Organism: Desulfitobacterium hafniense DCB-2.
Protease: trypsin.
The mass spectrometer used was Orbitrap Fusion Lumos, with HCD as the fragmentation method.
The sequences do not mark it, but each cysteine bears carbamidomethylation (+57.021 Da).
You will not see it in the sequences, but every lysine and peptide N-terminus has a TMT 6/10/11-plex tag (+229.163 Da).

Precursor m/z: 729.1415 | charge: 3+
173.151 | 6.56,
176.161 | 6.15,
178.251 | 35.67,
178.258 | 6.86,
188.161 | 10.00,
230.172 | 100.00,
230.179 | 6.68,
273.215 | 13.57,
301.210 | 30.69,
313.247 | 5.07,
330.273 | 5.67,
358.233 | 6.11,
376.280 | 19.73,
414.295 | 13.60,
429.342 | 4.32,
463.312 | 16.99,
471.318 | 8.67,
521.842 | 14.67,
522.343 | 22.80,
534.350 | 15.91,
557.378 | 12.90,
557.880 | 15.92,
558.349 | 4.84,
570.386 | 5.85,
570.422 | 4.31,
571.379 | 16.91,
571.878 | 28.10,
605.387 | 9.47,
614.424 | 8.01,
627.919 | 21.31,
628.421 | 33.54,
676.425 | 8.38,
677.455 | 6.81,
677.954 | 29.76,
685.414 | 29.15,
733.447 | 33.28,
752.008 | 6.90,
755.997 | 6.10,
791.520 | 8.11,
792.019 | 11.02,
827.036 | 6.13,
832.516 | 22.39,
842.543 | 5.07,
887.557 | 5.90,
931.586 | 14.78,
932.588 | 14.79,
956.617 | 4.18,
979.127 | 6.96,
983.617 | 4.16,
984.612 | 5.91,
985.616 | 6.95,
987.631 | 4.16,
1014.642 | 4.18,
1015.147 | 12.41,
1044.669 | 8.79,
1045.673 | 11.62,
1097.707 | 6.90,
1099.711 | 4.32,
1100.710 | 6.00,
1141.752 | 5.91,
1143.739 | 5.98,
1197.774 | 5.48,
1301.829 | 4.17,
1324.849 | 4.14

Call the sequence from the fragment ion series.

Since the precursor at m/z 729.1415 has charge 3+, its neutral mass is 2184.403 Da.

y ions: C-terminus first, starting mass water plus a proton (19.018):
y1 376.280: +357.262 = K(+229.16)
y2 463.312: +87.032 = S
y3 534.350: +71.038 = A
y4 605.387: +71.037 = A
y5 676.425: +71.038 = A
y6 733.447: +57.022 = G
y7 832.516: +99.069 = V
y8 931.586: +99.070 = V
y9 1044.669: +113.083 = L/I
y10 1143.739: +99.070 = V
Beyond the last y ion, up to the whole peptide (MH+): 1041.67 = a stretch of undetermined residues

b series, reading in from the N-terminus, initial value a proton (1.007):
b1 301.210: +300.203 = A with the terminal +229.16
b2 414.295: +113.085 = L/I
b3 471.318: +57.023 = G
b4 570.386: +99.068 = V
b5 685.414: +115.028 = D
b7 1141.752: +456.338 = tentatively K(+229.16) + V, order unknown

The complement of y 1143.739 lies 357.26 from b 685.414: K(+229.16)

ALGVDKVIVVGAAASK is the matched peptide, and its calculated mass is 2184.381 Da. These steps cannot tell L from I.

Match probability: 99%
Peak identities: 376.280 [y1] | 463.312 [y2] | 534.350 [y3] | 605.387 [y4] | 676.425 [y5] | 733.447 [y6] | 832.516 [y7] | 931.586 [y8] | 1044.669 [y9] | 1143.739 [y10] | 301.210 [b1] | 414.295 [b2] | 471.318 [b3] | 570.386 [b4] | 685.414 [b5] | 521.842 [b6(2+)] | 1141.752 [b7] | 571.379 [b7(2+)] | 627.919 [b8(2+)] | 677.455 [b9(2+)] | 273.215 [a1] | 570.422 [internal-KVI] | 230.172 [intact tag] | 932.588 [y8+i]